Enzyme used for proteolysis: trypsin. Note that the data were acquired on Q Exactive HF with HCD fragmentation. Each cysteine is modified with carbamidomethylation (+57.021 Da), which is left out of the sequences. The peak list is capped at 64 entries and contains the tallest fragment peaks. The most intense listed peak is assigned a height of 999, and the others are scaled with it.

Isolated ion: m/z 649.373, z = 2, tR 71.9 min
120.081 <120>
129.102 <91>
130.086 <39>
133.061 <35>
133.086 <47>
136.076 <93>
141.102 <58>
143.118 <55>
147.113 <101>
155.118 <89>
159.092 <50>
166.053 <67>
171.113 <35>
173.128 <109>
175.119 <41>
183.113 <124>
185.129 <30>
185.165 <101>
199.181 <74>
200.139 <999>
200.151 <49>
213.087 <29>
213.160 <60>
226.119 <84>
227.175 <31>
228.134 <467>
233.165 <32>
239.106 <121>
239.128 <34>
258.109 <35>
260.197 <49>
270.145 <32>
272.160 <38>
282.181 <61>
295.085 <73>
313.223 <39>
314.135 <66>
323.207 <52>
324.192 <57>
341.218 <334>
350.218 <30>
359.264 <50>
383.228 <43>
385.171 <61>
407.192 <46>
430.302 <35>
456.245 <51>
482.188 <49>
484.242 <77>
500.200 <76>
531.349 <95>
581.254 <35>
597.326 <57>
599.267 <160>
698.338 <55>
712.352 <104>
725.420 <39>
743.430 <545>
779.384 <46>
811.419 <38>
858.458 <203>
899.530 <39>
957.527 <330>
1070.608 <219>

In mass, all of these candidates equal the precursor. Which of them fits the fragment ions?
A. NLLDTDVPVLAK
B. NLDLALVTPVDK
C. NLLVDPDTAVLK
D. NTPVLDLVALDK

Best fit: C
For the b and y ions, the match counts are 7 for A, 4 for B, 11 for C and 1 for D.

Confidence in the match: 99%
Peak annotations: y1-18 (129.102) | y1-17 (130.086) | internal AV-28 (143.118) | y1 (147.113) | internal AV (171.113) | internal LV-28 (185.165) | internal LL-28 (199.181) | a2 (200.139) | internal DP (213.087) | internal LV (213.160) | internal LL (227.175) | b2 (228.134) | y2 (260.197) | internal TAV (272.160) | a3 (313.223) | internal PDT (314.135) | b3-18 (323.207) | b3-17 (324.192) | b3 (341.218) | y3 (359.264) | internal PDTA (385.171) | y4 (430.302) | internal PDTAV (484.242) | y5 (531.349) | internal PDTAVL (597.326) | y7-18 (725.420) | y7 (743.430) | y8 (858.458) | y9 (957.527) | y10 (1070.608)